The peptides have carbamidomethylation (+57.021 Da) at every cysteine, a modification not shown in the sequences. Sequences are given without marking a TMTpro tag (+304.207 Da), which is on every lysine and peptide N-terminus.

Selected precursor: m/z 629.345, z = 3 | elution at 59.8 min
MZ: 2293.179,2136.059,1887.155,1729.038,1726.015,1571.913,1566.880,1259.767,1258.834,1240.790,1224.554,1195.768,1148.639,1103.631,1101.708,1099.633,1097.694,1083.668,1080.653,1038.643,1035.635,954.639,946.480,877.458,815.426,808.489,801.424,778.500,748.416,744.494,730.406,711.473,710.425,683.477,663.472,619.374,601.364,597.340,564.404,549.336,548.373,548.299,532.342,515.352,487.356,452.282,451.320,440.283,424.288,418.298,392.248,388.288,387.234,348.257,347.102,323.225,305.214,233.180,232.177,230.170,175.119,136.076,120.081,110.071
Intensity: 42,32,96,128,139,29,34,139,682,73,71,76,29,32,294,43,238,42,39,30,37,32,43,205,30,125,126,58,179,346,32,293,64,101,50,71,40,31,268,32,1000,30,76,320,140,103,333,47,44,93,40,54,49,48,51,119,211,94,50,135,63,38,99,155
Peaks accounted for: 305.214 = intact tag, 418.298 = b1, 451.320 = y1, 532.342 = b2, 564.404 = y2, 601.364 = b3-H2O, 619.374 = b3, 663.472 = y3, 730.406 = b4-H2O, 748.416 = b4, 778.500 = y4, 877.458 = b5
Top hit: LNSEECADVLK (secure)
Formula: C68[13C]14H138N16[15N]4O27S | Calculated monoisotopic mass: 1885.0112 Da | Share of listed intensity explained: 21% | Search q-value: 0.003

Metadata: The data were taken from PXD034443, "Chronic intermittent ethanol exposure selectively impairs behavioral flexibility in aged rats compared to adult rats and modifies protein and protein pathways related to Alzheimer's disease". Sample: Rattus norvegicus. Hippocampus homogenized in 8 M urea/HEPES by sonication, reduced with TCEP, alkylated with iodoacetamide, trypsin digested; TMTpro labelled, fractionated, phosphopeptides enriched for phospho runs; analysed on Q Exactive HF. Sample conditions: material: hippocampus; time: aged (70 weeks old at start); tmt mix: ethanol gavage and water gavage rats; fraction: 19. Protein digestion was performed with trypsin. Acquisition instrument: Q Exactive HF.